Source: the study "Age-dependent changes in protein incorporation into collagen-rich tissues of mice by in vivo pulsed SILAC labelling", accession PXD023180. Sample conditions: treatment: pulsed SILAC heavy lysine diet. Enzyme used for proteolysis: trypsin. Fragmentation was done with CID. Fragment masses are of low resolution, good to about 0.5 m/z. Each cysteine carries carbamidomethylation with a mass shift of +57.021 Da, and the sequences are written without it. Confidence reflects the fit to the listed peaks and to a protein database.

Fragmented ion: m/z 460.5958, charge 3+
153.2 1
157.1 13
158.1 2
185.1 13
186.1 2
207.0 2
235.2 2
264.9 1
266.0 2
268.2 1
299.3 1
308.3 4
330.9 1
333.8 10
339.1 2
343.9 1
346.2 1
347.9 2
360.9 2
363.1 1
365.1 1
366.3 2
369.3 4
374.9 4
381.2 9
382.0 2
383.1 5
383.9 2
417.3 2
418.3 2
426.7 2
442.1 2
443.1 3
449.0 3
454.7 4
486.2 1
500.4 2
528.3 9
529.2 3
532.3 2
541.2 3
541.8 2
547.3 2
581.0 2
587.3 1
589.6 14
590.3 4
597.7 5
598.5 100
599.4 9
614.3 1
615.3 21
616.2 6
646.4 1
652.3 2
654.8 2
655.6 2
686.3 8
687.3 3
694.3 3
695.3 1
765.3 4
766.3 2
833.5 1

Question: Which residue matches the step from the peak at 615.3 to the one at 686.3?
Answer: The residue mass of alanine (A) is 71.0, which matches the gap of 71.0.

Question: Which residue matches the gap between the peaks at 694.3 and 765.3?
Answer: The spacing comes out at 71.0. That corresponds to alanine (A), residue mass 71.0.

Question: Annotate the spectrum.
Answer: 157.1 a2+, 185.1 b2+, 308.3 y5++, 347.9 b6++, 381.2 y3+, 382.0 y3+ isotope, 383.1 b7++, 417.3 y7++, 426.7 b8++, 528.3 y4+, 541.2 y9++, 547.3 b5+, 589.6 y10-H2O++, 598.5 y10++, 615.3 y5+, 616.2 y5+ isotope, 654.8 y11++, 686.3 y6+, 687.3 y6+ isotope, 694.3 b6+, 695.3 b6+ isotope, 765.3 b7+, 766.3 b7+ isotope

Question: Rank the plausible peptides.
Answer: ALNNK[Label:13C(6)]FASFIDK[Label:13C(6)] (99%)